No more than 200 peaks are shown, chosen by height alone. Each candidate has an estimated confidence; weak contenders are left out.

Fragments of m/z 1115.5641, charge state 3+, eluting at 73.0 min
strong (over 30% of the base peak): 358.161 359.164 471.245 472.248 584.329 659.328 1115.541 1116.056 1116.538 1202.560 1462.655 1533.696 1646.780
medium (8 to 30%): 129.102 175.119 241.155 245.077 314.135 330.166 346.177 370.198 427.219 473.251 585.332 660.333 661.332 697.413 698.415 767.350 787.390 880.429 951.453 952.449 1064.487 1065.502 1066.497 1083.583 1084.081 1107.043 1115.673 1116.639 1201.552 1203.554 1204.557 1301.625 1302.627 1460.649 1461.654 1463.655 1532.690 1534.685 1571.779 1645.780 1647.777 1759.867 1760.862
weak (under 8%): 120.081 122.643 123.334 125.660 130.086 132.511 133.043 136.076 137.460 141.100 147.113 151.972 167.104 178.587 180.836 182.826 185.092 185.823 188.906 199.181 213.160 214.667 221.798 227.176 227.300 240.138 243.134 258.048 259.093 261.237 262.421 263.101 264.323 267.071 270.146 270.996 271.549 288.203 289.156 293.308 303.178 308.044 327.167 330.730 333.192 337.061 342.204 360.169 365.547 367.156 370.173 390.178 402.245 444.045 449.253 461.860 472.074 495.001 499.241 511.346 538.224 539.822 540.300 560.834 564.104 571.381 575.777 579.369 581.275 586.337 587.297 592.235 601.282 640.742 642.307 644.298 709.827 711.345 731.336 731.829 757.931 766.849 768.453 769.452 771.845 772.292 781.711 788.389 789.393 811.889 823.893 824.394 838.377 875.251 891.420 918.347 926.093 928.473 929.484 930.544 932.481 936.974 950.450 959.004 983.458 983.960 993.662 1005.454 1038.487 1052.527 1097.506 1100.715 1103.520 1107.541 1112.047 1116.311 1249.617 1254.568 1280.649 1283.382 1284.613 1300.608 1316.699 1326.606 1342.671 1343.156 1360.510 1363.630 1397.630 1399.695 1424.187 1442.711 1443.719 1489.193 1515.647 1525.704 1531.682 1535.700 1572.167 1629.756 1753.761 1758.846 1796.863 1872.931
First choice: EGSVSERMLRSQLLLLAC(cam)VHN(deam)YQPC(cam)VQR, probability 0.65; else EGSVSERMLRSQLLLLAC(cam)VHNYQPC(cam)VQR isolated at M+1, probability 0.20
Either deamidation, or the instrument picked a heavier isotope.
Protein: Endoplasmic reticulum aminopeptidase 1 (ERAP1, Q9NZ08)
Residues: 719-746
Interpreted peaks for the leading candidate: 1533.70 y(12) isotope; 1462.66 y(11) isotope; 659.33 y(5); 1202.56 y(9); 1203.55 y(9) isotope; 1532.69 y(12); 1461.65 y(11); 1065.50 y(8); 330.17 y(5) 2+; 1463.66 y(11) 2nd isotope; 1645.78 y(13); 1066.50 y(8) isotope; 1302.63 y(10) isotope; 1204.56 y(9) 2nd isotope; 175.12 y(1); 787.39 y(6); 1301.63 y(10); 950.45 y(7); 731.34 y(11) 2+; 1758.85 y(14); 136.08 imm. Y; 766.85 y(12) 2+; 1342.67 b(12)-H2O; 642.31 y(5)-NH3; 788.39 y(6) isotope; 402.25 y(3); 303.18 y(2); 789.39 y(6) 2nd isotope; 1515.65 y(12)-NH3; 133.04 imm. C(cam)

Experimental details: organism=Homo sapiens. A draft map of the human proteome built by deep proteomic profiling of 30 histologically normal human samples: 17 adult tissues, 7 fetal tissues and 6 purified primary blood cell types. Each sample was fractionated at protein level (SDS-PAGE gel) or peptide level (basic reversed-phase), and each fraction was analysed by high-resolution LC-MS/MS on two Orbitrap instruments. Fragmentation type: HCD.